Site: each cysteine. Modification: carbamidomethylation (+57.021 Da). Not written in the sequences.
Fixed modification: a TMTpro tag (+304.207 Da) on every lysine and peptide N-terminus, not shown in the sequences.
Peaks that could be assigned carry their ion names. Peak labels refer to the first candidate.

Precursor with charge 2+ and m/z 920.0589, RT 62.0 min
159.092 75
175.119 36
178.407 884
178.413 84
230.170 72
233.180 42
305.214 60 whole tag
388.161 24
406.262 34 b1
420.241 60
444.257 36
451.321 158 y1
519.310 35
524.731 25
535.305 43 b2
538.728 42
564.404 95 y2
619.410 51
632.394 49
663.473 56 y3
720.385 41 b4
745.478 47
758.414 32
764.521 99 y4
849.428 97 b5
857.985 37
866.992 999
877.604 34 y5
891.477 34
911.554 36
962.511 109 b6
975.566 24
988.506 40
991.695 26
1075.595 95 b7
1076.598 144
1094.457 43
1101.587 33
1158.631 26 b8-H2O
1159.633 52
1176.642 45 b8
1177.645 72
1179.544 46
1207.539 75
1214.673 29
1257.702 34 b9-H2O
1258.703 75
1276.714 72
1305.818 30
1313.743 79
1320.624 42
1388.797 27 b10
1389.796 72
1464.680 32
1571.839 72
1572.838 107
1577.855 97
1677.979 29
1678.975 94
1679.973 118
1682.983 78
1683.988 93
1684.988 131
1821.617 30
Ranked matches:
#1 TEGQELITVIK (confidence 0.99)
Chemical formula: C70[13C]14H145N15[15N]4O25 | Calculated monoisotopic mass: 1838.1010 Da | Mass error: +1.2 ppm | Share of listed intensity explained: 19% | Backbone bonds with an ion: 9 of 10 | Protein: Interferon gamma receptor 1 (IFNGR1, P15260) | Protein positions: 440-450

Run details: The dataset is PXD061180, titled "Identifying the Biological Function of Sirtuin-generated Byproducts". The sample comes from Homo sapiens. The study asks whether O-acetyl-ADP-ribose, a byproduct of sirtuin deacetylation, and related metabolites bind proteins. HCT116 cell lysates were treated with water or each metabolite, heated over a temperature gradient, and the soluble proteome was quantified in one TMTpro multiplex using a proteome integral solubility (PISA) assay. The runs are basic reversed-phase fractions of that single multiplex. The sample: strain: HCT116; material: cell lysate; extract: soluble fraction after 48-58 °C heat gradient; multiplexed treatments: water control, O-acetyl-ADP-ribose, ADP-ribose, nicotinamide, NAD, AMP (1 mM each). Cleaved with trypsin. Instrument: Orbitrap Fusion Lumos (fragmentation by HCD).